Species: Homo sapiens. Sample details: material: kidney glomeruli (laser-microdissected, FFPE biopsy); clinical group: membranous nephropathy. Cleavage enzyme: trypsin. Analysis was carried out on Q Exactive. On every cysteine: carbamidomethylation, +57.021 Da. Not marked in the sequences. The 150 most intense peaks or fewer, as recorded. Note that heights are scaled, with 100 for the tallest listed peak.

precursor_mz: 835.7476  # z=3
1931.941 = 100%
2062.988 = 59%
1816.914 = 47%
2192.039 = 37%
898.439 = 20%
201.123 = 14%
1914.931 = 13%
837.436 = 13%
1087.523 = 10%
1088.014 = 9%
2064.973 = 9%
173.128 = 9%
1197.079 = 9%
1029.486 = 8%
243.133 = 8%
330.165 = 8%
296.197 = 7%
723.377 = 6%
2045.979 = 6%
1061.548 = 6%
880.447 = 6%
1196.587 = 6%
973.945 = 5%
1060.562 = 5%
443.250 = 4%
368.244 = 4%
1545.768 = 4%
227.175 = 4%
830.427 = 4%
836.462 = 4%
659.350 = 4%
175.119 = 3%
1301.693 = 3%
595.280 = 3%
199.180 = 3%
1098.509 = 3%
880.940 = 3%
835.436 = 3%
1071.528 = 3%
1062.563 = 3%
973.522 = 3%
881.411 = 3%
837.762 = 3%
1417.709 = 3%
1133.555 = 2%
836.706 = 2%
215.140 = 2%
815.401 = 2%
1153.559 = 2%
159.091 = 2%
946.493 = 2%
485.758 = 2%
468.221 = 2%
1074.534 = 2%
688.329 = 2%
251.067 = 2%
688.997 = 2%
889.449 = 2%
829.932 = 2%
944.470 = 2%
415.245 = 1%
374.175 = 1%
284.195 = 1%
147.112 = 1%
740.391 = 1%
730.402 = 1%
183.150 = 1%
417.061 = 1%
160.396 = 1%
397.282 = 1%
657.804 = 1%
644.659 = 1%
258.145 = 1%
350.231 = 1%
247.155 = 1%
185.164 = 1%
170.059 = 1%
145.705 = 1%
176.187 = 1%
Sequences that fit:
1) ISIEMN(+0.98)GTLEDQLSHLKQYER 0.85
Precursor mass error: -0.3 ppm
Explained intensity: 70%
Backbone bonds with an ion: 15 of 20
Protein match: Alpha-actinin-4 (ACTN4, O43707)
Residues: 675-695
Species: Homo sapiens
Neutral mass: 2504.221 Da
Residues whose order the peaks leave open: E10-D11, Q12-L13, H15-L16, Q18-E20
Assigned peaks:
1931.941: y16+
2062.988: y17+
1816.914: y15+
2192.039: y18+
201.123: b2+
1914.931: y16-NH3+
1087.523: y18-H2O++
173.128: a2+
1197.079: y20++ isotope
243.133: internal IE
330.165: internal SIE
296.197: b3-H2O+
723.377: y5+
2045.979: y17-NH3+
880.447: y14++
1196.587: y20++
1060.562: y8+
443.250: b4+
1545.768: y12+
175.119: y1+
1301.693: y10+
595.280: y4+
973.522: y7+
215.140: internal TL
829.932: y13++
374.175: internal IEM